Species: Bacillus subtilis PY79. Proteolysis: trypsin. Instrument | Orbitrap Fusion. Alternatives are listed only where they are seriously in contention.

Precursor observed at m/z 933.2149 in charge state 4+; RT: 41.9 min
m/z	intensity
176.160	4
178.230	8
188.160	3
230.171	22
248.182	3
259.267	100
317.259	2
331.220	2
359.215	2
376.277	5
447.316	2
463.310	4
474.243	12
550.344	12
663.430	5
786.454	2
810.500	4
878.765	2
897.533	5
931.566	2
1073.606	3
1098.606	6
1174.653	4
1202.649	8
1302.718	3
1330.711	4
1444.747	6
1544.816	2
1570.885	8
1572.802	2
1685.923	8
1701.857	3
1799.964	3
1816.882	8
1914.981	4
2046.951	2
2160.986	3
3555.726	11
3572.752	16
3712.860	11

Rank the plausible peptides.
(tmt)-EDQK(tmt)NEQNQEDNNDK(tmt)DSNSFISSK(tmt)
Certainty: fairly high, 90%
Not ruled out: none in contention

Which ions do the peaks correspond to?
y1 (376.28); y2 (463.31); y3 (550.34); y4 (663.43); y5 (810.50); y6 (897.53); y8 (1098.61); y10 (1570.89); y11 (1685.92); y12 (1799.96); b1 (359.22); b2 (474.24); b5 (1073.61); b6 (1202.65); b7 (1330.71); b8 (1444.75); b9 (1572.80); b10 (1701.86); b11 (1816.88); a1 (331.22); a6 (1174.65); a7 (1302.72); a9 (1544.82); tag ion (230.17)